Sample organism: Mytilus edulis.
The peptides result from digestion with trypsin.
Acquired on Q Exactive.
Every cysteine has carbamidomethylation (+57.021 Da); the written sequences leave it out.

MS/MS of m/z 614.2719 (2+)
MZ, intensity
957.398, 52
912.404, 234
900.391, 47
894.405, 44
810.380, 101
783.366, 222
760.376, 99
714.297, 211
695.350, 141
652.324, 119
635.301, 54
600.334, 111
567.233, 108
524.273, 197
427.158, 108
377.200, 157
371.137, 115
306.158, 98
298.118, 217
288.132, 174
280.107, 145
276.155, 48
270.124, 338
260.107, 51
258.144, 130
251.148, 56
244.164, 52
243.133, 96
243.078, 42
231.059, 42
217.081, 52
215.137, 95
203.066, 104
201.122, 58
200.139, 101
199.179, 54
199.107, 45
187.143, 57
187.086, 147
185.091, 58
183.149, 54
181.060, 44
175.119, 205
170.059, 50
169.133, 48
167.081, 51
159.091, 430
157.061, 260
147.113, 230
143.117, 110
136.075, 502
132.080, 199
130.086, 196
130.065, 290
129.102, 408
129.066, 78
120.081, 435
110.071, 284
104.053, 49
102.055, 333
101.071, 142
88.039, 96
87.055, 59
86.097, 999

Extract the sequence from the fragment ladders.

Neutral mass 1226.529 Da (precursor m/z 614.2719, 2+).

y series, C-terminal residue first, counted from water plus a proton (19.018):
y1 147.113: +128.095 = K
y2 276.155: +129.042 = E
y3 377.200: +101.045 = T
y4 524.273: +147.073 = F
y5 652.324: +128.051 = Q
y6 783.366: +131.042 = M
y7 912.404: +129.038 = E
How far from the last y ion to MH+? 315.13 = tentatively E + W, order unknown

These singly charged ions give only part of the sequence: <315.13>EMQFTEK.

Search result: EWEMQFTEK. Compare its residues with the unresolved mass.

315.13 = EW (calculated 315.122)
Its calculated mass is 1226.528 Da, and the precursor gives 1226.529.

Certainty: secure
Annotated peaks: y1 +K 147.113; y2 +E 276.155; y3 +T 377.200; y4 +F 524.273; y5 +Q 652.324; y6 +M 783.366; y7 +E 912.404; y1-H2O 129.102; y1-NH3 130.086; y2-H2O 258.144; y5-NH3 635.301; y7-H2O 894.405; b2-H2O 298.118; b3-H2O 427.158; a1 102.055; a2 288.132; imm(Q) 101.071; imm(M) 104.053; imm(F) 120.081; imm(W) 159.091